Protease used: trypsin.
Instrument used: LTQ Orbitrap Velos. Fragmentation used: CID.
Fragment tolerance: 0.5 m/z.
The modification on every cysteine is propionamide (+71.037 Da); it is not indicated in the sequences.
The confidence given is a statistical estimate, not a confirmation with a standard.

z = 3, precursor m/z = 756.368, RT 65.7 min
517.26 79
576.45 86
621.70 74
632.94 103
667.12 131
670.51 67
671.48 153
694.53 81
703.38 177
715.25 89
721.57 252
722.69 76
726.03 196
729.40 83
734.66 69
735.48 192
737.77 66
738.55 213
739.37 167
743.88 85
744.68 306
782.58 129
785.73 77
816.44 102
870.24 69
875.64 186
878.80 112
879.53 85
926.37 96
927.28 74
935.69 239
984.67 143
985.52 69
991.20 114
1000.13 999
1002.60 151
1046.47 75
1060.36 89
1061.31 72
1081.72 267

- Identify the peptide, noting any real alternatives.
  MIENTAKEEPVVQTWLEYS (confidence 0.99)

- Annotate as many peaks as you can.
  m/z 926.37: y7
m/z 1046.47: b9
m/z 621.70: b11++
m/z 671.48: b12++
m/z 735.48: b13++
m/z 878.80: b15++
m/z 935.69: b16++
m/z 1000.13: b17++
m/z 1081.72: b18++
m/z 991.20: b17-H2O++

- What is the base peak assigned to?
  Ion: b17++. m/z: 1000.13. Corresponds to the first 17 residues (MIENTAKEEPVVQTWLE), charge 2+.

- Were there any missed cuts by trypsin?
  Cleavage was missed after K7, for a total of 1.

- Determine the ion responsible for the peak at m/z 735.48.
  The ion at m/z 735.48 is b13++, corresponding to the first 13 residues (MIENTAKEEPVVQ), charge 2+.